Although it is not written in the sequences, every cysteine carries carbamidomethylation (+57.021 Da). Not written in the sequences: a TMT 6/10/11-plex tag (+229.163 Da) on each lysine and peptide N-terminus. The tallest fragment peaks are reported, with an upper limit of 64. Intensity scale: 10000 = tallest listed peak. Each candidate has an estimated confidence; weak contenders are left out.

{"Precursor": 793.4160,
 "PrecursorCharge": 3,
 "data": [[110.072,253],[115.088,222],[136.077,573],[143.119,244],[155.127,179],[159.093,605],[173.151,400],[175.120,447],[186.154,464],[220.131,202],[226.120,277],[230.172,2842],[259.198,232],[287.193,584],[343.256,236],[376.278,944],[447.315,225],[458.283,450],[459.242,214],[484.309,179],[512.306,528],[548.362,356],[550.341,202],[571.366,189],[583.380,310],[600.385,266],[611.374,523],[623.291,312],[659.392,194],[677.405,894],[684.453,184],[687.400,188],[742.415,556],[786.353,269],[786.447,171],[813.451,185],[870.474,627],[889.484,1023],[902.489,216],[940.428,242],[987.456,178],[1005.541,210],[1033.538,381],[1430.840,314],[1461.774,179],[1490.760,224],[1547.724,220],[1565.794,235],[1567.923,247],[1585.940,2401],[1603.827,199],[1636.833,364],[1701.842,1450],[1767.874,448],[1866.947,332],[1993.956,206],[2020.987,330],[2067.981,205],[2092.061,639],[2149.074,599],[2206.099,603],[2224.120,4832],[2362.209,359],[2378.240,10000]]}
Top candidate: GPQVMAGYWNRPDETAK (confidence 99%)
Modifications: only the fixed ones; Chemical formula: C100[13C]8H166N26[15N]2O30S; Precursor error: +0.3 ppm; Intensity explained: 61%; Protein: Long-chain-fatty-acid--CoA ligase (fadD3, Q0K6K9); Organism: Cupriavidus necator; Observed mass: 2377.226 Da; Stretches of unproven order: P2-Q3, W9-R11, P12-D13
Fragment matches: 376.278 = y1, 447.315 = y2, 548.362 = y3, 677.405 = y4, 889.484 = y6, 1565.794 = y11, 1636.833 = y12, 1767.874 = y13, 1866.947 = y14, 2092.061 = y16, 287.193 = b1, 512.306 = b3, 611.374 = b4, 742.415 = b5, 813.451 = b6, 870.474 = b7, 1033.538 = b8, 1701.842 = b13, 659.392 = y4-18, 1490.760 = y10-18, 259.198 = a1, 484.309 = a3, 583.380 = a4, 1005.541 = a8, 2378.240 = prec, 136.077 = Y immonium, 159.093 = W immonium, 230.172 = intact tag

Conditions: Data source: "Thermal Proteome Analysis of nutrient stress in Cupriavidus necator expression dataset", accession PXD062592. The sample comes from Cupriavidus necator H16. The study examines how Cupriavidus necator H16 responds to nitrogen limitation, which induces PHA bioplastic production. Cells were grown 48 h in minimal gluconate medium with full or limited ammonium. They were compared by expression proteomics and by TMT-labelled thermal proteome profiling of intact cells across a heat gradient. Sample details: strain: H16; material: cells. Protease used: trypsin. Measurements were performed with Q Exactive as the instrument. The peak lists were processed by MaxQuant, which moves fragments of known charge to their 1+ m/z.